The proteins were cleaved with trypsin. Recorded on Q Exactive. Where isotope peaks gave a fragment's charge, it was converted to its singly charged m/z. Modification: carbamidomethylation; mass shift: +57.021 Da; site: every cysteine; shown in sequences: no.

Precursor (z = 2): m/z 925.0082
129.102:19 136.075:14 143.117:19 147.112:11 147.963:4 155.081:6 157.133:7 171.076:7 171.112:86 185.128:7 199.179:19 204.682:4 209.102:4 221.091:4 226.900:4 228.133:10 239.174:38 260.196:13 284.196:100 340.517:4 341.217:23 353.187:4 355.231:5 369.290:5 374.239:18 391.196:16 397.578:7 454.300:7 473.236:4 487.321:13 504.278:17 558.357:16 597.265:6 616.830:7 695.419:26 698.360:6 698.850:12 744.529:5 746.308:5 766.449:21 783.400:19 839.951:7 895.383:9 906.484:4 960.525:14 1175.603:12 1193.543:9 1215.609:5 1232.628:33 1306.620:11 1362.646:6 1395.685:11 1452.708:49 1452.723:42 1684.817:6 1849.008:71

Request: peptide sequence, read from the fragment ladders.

The precursor's neutral mass is 1848.002 Da, given m/z 925.0082 and charge 2+.

The y ladder begins at 19.018 (water plus a proton) and is read from the C-terminus:
y1 147.112: +128.094 = K
y2 260.196: +113.084 = L/I
y3 374.239: +114.043 = N
y4 487.321: +113.082 = L/I
y5 558.357: +71.036 = A
y6 695.419: +137.062 = H
y7 766.449: +71.030 = A
y9 960.525: +194.076 = maybe G + H; order not shown
y11 1175.603: +215.078 = maybe N + T, or Q + S; order not shown
y12 1232.628: +57.025 = G
y13 1395.685: +163.057 = Y
y14 1452.723: +57.038 = G
Delta (MH+ - last y): 396.29 = an unread stretch

The b series goes from the N-terminus, and its starting value is a proton (1.007):
b2 171.112: +170.105 = maybe A + V, or G + L/I; order not shown
b3 284.196: +113.084 = L/I
b5 454.300: +170.104 = maybe A + V, or G + L/I; order not shown

The complement of y 1452.723 lies 113.10 from b 284.196: L/I

Reading, N- to C-terminus: [gap 170.105]LLGYG[gap 215.078][gap 194.076]AHALNLK (unresolved stretches are given as masses). Mass does not tell L from I, so L stands for either.

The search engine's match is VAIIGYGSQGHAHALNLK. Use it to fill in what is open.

VA accounts for the 170.105 gap (calc. 170.106).
SQ accounts for the 215.078 gap (calc. 215.091).
GH accounts for the 194.076 gap (calc. 194.080).
Whole peptide: calculated 1848.001 Da, measured 1848.002.

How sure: 0.99
What each peak is:
b3	284.196
b2	171.112
p	1849.008
y14	1452.723
y12	1232.628
y6	695.419
internal LNL	341.217
y7	766.449
y15(2+)	783.400
a2	143.117
y1-H2O	129.102
y3	374.239
internal IGYG	391.196
y5	558.357
y9	960.525
imm Y	136.075
y2	260.196
y4	487.321
y11	1175.603
y1	147.112
y13	1395.685
internal LN	228.133
y12(2+)	616.830
internal AI-CO	157.133
internal AI	185.128
y16(2+)	839.951
b5	454.300
y13(2+)	698.360
internal AIIG	355.231
y12-NH3	1215.609
internal HA	209.102
internal GY	221.091